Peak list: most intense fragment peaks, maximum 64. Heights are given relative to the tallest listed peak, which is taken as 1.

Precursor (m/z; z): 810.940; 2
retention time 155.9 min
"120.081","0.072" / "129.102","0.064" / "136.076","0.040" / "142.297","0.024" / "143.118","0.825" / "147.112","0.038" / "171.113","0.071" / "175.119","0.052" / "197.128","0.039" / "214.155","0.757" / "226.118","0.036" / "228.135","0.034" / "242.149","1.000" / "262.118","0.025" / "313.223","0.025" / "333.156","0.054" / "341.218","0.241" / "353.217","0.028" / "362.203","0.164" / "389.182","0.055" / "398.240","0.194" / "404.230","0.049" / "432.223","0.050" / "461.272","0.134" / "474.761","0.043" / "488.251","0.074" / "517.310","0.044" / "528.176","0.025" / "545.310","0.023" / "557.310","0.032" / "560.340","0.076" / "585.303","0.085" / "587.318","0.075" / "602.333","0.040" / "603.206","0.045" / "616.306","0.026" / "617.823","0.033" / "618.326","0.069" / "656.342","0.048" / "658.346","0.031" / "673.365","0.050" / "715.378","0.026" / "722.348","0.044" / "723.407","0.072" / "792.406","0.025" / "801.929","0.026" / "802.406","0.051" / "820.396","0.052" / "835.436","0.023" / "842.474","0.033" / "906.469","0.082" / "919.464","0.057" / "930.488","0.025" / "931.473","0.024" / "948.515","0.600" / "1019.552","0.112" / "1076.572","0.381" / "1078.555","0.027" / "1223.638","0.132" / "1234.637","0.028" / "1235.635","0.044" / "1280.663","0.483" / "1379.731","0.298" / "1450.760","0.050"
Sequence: [+57.0215]-LAVGFGAPQYVVSQK
Match confidence: moderate, 80%
Lower-ranked matches: none in contention
Annotated peaks: imm F at 120.081 | y1-H2O at 129.102 | imm Y at 136.076 | a1 at 143.118 | y1 at 147.112 | b1 at 171.113 | a2 at 214.155 | PQ internal at 226.118 | AVG internal at 228.135 | b2 at 242.149 | GFG internal at 262.118 | a3 at 313.223 | GFGA internal at 333.156 | b3 at 341.218 | y3 at 362.203 | PQY internal at 389.182 | b4 at 398.240 | y4 at 461.272 | y8(2+) at 474.761 | PQYV internal at 488.251 | a5 at 517.310 | b5 at 545.310 | y5 at 560.340 | PQYVV internal at 587.318 | b6 at 602.333 | b7 at 673.365 | y6 at 723.407 | prec-H2O(2+) at 801.929 | y8 at 948.515 | y9 at 1019.552 | y10 at 1076.572 | y11 at 1223.638 | y12 at 1280.663 | y13 at 1379.731 | y14 at 1450.760

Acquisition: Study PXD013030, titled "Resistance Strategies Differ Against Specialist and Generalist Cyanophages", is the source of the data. The sample: organism: Synechococcus; treatment: cyanophage infection. The protease here was trypsin. Acquisition: HCD on Q Exactive.